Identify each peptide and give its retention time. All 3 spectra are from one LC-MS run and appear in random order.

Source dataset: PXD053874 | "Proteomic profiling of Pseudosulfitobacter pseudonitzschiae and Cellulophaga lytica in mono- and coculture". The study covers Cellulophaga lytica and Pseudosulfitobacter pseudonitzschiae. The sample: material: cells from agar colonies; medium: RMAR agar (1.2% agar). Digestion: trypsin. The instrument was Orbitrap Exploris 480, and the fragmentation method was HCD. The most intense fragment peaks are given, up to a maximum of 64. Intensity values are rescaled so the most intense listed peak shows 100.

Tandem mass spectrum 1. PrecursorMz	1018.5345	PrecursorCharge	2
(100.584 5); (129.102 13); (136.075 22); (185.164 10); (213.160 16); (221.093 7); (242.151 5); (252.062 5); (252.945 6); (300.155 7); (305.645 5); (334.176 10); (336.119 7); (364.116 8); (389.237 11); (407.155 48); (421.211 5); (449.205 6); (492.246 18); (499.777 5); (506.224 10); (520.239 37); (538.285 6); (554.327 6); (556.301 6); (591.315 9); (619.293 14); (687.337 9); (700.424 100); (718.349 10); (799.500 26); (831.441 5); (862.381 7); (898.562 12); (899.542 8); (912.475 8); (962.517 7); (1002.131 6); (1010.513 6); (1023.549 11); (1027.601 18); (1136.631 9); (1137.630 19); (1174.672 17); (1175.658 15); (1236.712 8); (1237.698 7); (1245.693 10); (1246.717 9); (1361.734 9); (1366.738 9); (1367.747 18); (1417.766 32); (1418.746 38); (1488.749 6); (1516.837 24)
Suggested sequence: ADYGIVGDAFEVVPTLIEK
Posterior probability: 0.99
Runners-up: none
Labelled peaks:
700.424 → y6
407.155 → b4
520.239 → b5
1417.766 → y13
799.500 → y7
1516.837 → y14
136.075 → Imm-Y
492.246 → a5
1027.601 → y9
1174.672 → y10
213.160 → IV internal
129.102 → y1-H2O
898.562 → y8
389.237 → y3
1245.693 → y11
334.176 → YGI internal
185.164 → IV-CO internal
221.093 → YG internal
862.381 → b9
336.119 → DYG internal
449.205 → DYGI internal
tR = 50.9 min

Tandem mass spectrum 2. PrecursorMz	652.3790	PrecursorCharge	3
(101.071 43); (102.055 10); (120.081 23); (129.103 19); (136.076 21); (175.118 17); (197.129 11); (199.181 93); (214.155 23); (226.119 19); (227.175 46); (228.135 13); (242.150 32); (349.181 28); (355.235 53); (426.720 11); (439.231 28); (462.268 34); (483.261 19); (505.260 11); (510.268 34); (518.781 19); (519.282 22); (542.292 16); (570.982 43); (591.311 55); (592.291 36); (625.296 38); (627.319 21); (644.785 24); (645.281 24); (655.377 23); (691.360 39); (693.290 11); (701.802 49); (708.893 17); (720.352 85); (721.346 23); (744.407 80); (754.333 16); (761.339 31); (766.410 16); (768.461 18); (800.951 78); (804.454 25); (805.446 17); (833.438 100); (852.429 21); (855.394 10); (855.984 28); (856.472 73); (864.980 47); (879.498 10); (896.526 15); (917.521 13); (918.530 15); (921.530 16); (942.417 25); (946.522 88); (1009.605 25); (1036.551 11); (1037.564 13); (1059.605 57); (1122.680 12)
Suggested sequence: LLQIADNKLLLEELSSR
Posterior probability: 0.99
Runners-up: none
Labelled peaks:
833.438 → y7
199.181 → a2
946.522 → y8
720.352 → y6
744.407 → y13(2+)
800.951 → y14(2+)
856.472 → y15-NH3(2+)
1059.605 → y9
591.311 → y5
355.235 → b3
864.980 → y15(2+)
227.175 → b2
101.071 → Imm-Q
462.268 → y4
242.150 → LQ internal
349.181 → y3
1009.605 → b9
214.155 → LQ-CO internal
175.118 → y1
708.893 → y12(2+)
921.530 → y16(2+)
896.526 → b8
1122.680 → b10
879.498 → b8-NH3
102.055 → Imm-E
tR = 39.0 min

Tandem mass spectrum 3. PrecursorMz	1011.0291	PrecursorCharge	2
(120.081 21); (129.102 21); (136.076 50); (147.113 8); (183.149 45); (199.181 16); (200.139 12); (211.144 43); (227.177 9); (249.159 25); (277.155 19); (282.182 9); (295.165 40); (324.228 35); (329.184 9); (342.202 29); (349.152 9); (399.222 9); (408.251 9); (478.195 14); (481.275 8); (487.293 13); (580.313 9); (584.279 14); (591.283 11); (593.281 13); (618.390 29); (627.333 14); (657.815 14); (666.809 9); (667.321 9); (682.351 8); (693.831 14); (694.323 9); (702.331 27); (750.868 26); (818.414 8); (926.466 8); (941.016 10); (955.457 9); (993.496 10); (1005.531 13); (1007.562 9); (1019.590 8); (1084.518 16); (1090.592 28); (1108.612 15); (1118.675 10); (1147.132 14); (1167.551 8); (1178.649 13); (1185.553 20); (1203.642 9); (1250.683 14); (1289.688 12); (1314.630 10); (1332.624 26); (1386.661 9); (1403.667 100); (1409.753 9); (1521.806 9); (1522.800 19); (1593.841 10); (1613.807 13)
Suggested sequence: NSFEIVQHETFAPILYL
Posterior probability: 0.99
Runners-up: none
Labelled peaks:
1403.667 → b12
136.076 → Imm-Y
183.149 → PI-CO internal
211.144 → PI internal
295.165 → y2
324.228 → PIL internal
618.390 → y5
342.202 → EIV internal
702.331 → b12(2+)
750.868 → b13(2+)
1332.624 → b11
120.081 → Imm-F
1185.553 → b10
277.155 → y2-H2O
199.181 → IL-CO internal
1084.518 → b9
478.195 → b4
657.815 → b11-H2O(2+)
693.831 → b12-NH3(2+)
584.279 → b10-H2O(2+)
487.293 → PILY internal
1613.807 → b14
593.281 → b10(2+)
591.283 → b5
1314.630 → b11-H2O
955.457 → b8
227.177 → IL internal
282.182 → API internal
666.809 → b11(2+)
1203.642 → y10
408.251 → y3
349.152 → b3
1167.551 → b10-H2O
818.414 → b7
tR = 51.5 min